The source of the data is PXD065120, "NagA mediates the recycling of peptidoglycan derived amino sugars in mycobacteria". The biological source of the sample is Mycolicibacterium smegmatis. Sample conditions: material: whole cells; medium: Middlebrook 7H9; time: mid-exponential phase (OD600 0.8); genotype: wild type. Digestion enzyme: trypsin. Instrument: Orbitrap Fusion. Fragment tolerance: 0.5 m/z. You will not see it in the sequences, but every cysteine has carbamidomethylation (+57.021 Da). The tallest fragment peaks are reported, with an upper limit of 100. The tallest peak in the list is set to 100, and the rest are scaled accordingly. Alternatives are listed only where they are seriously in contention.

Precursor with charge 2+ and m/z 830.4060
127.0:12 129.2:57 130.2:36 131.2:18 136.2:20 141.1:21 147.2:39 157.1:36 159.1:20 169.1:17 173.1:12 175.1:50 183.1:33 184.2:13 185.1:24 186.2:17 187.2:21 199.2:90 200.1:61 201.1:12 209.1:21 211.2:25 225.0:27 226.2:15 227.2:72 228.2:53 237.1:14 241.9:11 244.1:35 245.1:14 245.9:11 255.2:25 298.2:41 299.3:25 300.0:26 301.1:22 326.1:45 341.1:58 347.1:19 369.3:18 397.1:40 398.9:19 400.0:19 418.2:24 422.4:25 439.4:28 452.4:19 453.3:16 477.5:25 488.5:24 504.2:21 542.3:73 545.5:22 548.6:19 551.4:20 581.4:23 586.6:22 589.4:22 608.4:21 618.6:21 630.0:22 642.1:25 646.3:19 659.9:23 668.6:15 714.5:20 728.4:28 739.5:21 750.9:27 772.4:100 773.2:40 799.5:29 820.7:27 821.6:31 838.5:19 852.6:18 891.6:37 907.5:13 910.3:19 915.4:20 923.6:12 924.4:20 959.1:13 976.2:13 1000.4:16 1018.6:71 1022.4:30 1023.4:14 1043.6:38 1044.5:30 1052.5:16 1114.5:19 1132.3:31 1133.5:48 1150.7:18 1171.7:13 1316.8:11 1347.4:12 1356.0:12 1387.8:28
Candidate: APEVIQMYADGPSGPK (confidence 99%)
Mods: none; Chemical formula: C73H114N18O24S; Calculated mass: 1658.7974 Da; Error: +0.0 ppm; Intensity explained: 19%; Protein: Bifunctional glutamine synthetase adenylyltransferase/adenylyl-removing enzyme (glnE, A0R082); Position in protein: 614-629; Species: Mycolicibacterium smegmatis
Annotation: y1-18 = 129.2; immonium Y = 136.2; a2 = 141.1; y1 = 147.2; b2 = 169.1; y2 = 244.1; b3 = 298.2; b4 = 397.1; y6 = 542.3; y8 = 728.4; parent-18(2+) = 821.6; y9 = 891.6; b8-17 = 915.4; y10 = 1022.4; y10 isotope = 1023.4; y11 = 1150.7